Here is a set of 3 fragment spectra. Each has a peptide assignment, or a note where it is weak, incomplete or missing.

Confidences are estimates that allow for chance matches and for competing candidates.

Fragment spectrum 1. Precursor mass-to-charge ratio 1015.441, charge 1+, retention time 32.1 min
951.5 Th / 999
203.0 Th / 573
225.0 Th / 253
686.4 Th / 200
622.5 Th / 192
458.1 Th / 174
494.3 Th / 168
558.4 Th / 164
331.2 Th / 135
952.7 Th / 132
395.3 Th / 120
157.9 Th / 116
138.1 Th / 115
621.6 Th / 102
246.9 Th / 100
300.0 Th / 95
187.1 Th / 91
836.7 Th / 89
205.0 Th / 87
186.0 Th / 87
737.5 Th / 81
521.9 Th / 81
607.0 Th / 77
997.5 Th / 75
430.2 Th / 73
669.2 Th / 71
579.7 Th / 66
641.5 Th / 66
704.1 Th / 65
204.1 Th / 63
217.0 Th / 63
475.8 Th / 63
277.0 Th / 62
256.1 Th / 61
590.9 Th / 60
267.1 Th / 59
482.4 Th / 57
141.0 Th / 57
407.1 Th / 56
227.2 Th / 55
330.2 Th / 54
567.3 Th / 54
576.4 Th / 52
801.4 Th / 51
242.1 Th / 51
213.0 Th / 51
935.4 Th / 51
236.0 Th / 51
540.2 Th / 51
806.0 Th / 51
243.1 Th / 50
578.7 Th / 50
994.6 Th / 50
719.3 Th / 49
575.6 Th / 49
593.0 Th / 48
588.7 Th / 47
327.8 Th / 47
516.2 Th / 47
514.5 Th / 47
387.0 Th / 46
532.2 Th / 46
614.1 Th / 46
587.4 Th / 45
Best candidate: DVDGAYM[+15.9949]TK [fairly confident]
Annotated peaks: 187.1 is a2 | 395.3 is y3 | 558.4 is y4 | 686.4 is y6

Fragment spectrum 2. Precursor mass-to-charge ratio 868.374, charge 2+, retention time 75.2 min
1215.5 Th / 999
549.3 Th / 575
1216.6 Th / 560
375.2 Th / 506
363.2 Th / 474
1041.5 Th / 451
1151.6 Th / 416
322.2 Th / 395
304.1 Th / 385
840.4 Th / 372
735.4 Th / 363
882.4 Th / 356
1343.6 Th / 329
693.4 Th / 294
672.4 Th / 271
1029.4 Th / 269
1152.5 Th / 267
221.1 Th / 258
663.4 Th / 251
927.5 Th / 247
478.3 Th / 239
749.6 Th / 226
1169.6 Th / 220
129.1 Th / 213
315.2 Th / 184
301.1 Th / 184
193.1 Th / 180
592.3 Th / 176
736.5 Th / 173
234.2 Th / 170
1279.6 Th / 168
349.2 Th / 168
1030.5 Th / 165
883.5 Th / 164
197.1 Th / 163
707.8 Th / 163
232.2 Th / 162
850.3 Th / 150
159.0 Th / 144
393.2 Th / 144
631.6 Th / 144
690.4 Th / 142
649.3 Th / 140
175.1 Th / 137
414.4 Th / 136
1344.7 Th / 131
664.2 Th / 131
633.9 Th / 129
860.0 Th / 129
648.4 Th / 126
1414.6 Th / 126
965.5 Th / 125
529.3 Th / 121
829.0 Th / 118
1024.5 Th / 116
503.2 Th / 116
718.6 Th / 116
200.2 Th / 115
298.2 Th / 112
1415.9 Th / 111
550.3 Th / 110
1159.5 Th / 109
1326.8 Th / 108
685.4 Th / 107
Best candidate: GYTAQGEM[+15.9949]FSVADMGR [confident]
Annotated peaks: 175.1 is y1 | 193.1 is a2 | 221.1 is b2 | 232.2 is y2 | 304.1 is b3-H2O | 322.2 is b3 | 363.2 is y3 | 375.2 is b4-H2O | 393.2 is b4 | 478.3 is y4 | 503.2 is b5-H2O | 549.3 is y5 | 648.4 is y6 | 672.4 is y12^2+ | 690.4 is b7-NH3 | 707.8 is y13^2+ | 735.4 is y7 | 736.5 is y7 13C | 840.4 is y15^2+ | 882.4 is y8 | 883.5 is y8 13C | 1029.4 is y9 | 1030.5 is y9 13C | 1159.5 is a11 | 1215.5 is y11 | 1216.6 is y11 13C | 1343.6 is y12 | 1344.7 is y12 13C | 1414.6 is y13

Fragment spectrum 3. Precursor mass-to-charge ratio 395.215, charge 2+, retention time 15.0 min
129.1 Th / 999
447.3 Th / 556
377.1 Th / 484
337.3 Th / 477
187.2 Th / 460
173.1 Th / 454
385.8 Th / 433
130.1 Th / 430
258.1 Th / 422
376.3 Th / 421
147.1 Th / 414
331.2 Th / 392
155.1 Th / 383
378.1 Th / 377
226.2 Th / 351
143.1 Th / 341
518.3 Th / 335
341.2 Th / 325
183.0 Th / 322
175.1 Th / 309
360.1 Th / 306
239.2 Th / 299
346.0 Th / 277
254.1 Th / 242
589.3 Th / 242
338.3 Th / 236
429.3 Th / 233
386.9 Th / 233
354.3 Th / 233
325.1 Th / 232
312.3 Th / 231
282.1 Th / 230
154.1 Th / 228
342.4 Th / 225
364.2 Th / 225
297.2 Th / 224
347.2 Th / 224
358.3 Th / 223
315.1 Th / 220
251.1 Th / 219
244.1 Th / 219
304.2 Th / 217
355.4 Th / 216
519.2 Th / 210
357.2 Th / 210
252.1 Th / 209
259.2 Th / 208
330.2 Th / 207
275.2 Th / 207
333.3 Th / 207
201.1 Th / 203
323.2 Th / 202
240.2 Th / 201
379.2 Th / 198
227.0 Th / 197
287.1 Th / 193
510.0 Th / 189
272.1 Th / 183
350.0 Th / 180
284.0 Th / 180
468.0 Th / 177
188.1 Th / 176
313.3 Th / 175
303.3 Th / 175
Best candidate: SRSQSPK [tentative]
Annotated peaks: 129.1 is y1-H2O | 147.1 is y1 | 226.2 is b2-H2O or y2-H2O | 244.1 is y2 or b2 | 303.3 is a3 | 331.2 is y3 or b3

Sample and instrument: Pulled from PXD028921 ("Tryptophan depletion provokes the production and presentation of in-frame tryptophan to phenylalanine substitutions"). Source species: Homo sapiens. Recorded for this sample: material: cells; treatment: interferon-gamma; extract: anti-V5 immunoprecipitation, in-gel tryptic digest; method: nanoLC-MS/MS, Orbitrap Fusion. Digestion: trypsin. Precursors were fragmented using HCD. Fragment m/z values are accurate only to about 0.5.